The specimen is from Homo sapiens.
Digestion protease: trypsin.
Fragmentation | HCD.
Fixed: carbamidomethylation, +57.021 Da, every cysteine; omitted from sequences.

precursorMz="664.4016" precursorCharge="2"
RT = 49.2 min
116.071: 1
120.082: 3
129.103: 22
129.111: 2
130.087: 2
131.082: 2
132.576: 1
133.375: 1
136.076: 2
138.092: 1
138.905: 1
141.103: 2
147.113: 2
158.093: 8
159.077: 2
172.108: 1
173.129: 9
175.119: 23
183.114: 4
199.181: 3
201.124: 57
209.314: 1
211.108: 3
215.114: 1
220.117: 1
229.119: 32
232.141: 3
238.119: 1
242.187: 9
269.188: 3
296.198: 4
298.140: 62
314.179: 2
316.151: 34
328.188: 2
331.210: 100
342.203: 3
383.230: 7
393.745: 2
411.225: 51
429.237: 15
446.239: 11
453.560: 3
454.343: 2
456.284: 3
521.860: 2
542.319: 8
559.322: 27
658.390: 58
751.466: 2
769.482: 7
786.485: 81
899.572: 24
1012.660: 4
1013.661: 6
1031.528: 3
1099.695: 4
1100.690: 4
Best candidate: DLSLIKVIDVGR (prob. 99%)
Modified residues: none
Calculated monoisotopic mass: 1326.7871 Da
Mass error: +1.2 ppm
Share of listed intensity explained: 87%
Bonds covered: 10 of 11
Protein: 6-phosphofructo-2-kinase/fructose-2,6-bisphosphatase 3 (PFKFB3, Q16875)
Location: 209-220
Protein's organism: Homo sapiens
Observed mass: 1326.789 Da
Fragment ions:
y3	331.210
y7	786.485
b3-H2O	298.140
y6	658.390
a2	201.124
b4-H2O	411.225
b3	316.151
b2	229.119
y5	559.322
y8	899.572
y1	175.119
b4	429.237
y4	446.239
int IK	242.187
y1-NH3	158.093
b5	542.319
b7	769.482
y10 13C	1100.690
y9	1012.660
y10	1099.695
int KVID	456.284
b2-H2O	211.108
y2	232.141
y7++	393.745
b7-H2O	751.466
int LIKV	454.343
y3-NH3	314.179
int VID	328.188
y2-NH3	215.114